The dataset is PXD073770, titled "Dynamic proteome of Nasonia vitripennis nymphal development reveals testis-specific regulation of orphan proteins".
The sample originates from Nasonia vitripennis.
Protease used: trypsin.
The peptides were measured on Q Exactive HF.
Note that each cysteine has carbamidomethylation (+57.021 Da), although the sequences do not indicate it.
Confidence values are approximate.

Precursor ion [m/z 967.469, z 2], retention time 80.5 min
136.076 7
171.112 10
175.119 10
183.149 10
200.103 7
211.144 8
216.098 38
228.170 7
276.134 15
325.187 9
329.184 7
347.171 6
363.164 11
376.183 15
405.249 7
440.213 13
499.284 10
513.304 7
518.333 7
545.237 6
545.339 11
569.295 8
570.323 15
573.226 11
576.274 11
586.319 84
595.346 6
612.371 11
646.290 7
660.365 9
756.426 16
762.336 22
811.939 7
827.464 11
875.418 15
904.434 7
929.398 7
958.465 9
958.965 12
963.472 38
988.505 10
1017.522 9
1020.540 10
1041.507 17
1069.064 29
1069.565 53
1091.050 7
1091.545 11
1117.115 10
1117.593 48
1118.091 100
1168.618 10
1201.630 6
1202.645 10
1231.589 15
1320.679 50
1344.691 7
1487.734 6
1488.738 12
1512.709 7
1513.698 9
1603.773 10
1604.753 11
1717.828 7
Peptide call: QFANELNELLGEGSQER, high, 99%
Mods: none
Theoretical neutral mass: 1932.9177 Da
Matched intensity: 16%
Bond coverage: 8 of 16
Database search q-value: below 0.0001
From protein: Uncharacterized protein (100123908, A0A7M7QZR4)
Measured neutral mass: 1932.923 Da
Peaks accounted for:
mz,ion
175.119,y1+
576.274,y5+
762.336,y7+
875.418,y8+
988.505,y9+
1231.589,y11+
276.134,b2+
347.171,b3+
573.226,b5-NH3+
929.398,b8-NH3+
1041.507,b9-H2O+
958.465,prec-H2O++
958.965,prec-H2O++ iso1